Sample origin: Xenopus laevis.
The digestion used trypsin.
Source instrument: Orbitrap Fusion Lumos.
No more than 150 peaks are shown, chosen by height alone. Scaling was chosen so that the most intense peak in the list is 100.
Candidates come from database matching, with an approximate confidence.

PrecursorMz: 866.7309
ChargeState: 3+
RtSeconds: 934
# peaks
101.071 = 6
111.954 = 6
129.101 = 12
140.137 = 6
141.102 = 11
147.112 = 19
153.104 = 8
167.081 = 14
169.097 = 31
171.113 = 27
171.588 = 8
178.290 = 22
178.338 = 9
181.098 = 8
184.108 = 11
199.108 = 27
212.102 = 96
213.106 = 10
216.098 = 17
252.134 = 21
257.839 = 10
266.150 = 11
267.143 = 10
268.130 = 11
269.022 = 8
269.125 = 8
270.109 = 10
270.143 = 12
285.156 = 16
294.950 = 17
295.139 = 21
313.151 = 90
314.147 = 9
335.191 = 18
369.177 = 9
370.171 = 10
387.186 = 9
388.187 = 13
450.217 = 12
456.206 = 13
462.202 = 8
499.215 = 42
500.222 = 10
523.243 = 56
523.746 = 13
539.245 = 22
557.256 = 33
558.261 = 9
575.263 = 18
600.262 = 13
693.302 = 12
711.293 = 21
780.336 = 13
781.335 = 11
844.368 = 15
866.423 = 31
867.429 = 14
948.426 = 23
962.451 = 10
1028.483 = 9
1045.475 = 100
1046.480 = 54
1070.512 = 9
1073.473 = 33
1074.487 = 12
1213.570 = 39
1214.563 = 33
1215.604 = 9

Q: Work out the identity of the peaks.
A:
1045.475 → y10
212.102 → PN internal
313.151 → PNT internal
523.243 → y10²⁺
1046.480 → y10 iso1
499.215 → PGDTQ internal
1213.570 → y12
1214.563 → y12 iso1
557.256 → b6-H2O
1073.473 → b11
169.097 → PA internal
199.108 → b2
171.113 → a2
948.426 → y9
252.134 → TPA-H2O internal
295.139 → PNT-H2O internal
147.112 → y1
575.263 → b6
335.191 → y3
216.098 → NT internal
844.368 → b9
523.746 → y10²⁺ iso1
780.336 → y7
456.206 → b5-H2O
693.302 → y6
450.217 → y4
270.143 → TPA internal
129.101 → y1-H2O
184.108 → PN-CO internal
141.102 → PA-CO internal
266.150 → PAP internal
781.335 → y7 iso1
213.106 → PN internal iso1
500.222 → PGDTQ internal iso1
370.171 → PASN internal
270.109 → PGD internal
387.186 → b4
369.177 → b4-H2O
558.261 → b6-H2O iso1
181.098 → b2-H2O
101.071 → immonium Q

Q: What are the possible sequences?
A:
1) TPTSSTPGDTQPNTPAPPASNEDSTK | near certain, 99%

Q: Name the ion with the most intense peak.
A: m/z 1045.475 is y10: the last 10 residues (PPASNEDSTK), charge 1+.

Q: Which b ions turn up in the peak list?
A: b2, b4, b6, b9 and b11.

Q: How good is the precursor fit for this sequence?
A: theoretical_mz=866.7316; error=-0.8 ppm.

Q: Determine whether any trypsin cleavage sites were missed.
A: No missed cleavages.